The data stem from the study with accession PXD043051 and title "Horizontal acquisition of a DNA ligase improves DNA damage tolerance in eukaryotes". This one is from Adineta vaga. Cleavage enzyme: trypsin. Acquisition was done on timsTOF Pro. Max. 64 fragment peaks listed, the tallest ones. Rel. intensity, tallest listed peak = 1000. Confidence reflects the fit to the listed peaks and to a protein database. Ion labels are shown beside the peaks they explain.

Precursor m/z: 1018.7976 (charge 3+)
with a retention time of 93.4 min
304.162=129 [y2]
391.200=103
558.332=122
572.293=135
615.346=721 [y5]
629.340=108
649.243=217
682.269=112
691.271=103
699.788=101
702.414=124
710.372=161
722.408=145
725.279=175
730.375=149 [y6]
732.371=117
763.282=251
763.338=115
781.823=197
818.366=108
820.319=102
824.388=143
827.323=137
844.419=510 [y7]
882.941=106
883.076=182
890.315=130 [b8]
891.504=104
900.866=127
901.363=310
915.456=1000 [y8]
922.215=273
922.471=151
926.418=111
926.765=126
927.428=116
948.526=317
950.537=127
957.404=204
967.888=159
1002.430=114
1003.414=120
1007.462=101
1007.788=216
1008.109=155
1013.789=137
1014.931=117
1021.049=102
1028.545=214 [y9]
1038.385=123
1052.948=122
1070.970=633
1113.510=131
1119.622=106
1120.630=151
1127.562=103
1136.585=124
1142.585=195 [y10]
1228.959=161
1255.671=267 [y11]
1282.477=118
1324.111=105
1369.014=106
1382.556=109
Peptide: (pyro)-QDFEENGSM(ox)ENVC(cam)LFLNLANDPTIER
Est. probability: 0.90
PTMs: cyclisation to pyroglutamate on the N-terminus, oxidation on M9 and carbamidomethylation on C13
Precursor mass error: +10.7 ppm
Bond coverage: 9 of 25
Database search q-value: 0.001